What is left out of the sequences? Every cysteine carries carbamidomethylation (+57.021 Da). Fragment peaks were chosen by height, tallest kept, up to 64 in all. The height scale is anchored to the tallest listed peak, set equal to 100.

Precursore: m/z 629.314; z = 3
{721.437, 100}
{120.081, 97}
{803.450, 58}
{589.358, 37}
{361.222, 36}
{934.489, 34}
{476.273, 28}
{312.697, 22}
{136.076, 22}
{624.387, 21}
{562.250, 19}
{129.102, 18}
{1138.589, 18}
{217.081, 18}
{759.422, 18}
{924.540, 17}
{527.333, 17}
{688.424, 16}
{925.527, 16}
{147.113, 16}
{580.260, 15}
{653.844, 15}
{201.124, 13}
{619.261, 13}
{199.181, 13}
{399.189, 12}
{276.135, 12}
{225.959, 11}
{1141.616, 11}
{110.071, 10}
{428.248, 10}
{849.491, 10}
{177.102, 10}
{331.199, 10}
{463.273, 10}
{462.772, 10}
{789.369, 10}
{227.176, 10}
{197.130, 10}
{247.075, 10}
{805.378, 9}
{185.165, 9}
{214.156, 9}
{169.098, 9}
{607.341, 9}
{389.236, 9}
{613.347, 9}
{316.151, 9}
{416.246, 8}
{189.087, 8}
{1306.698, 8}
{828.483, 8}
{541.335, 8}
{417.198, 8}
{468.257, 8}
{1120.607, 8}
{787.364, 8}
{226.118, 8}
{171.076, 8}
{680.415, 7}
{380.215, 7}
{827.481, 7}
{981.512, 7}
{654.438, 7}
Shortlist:
1) TDVTYPAGFMDVISIEK (prob. 99%)
Modifications: none
Formula: C85H132N18O28S
Explained intensity: 50%
Precursor neutral mass: 1884.920 Da
Order not fixed by the main ion series: T1-D2, P6-A7, I15-E16
Ions assigned:
- 120.081: immonium F
- 129.102: y1-H2O
- 136.076: immonium Y
- 147.113: y1
- 169.098: int(PA)
- 189.087: a2
- 201.124: int(VT)
- 217.081: b2
- 226.118: int(PAG)
- 247.075: int(MD)
- 276.135: int(AGF)
- 316.151: b3
- 389.236: y3
- 399.189: b4-H2O
- 417.198: b4
- 476.273: y4
- 562.250: b5-H2O
- 580.260: b5
- 589.358: y5
- 653.844: y12++
- 688.424: y6
- 787.364: b8-H2O
- 803.450: y7
- 805.378: b8
- 934.489: y8
- 1138.589: y10

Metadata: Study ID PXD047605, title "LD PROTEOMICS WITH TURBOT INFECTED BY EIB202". Sample organism: Scophthalmus maximus. Experimental condition: material: liver lipid droplets; time: 48 hours post-injection; treatment: PBS injection (control). Proteins were proteolysed with trypsin. These are HCD spectra acquired on Q Exactive HF.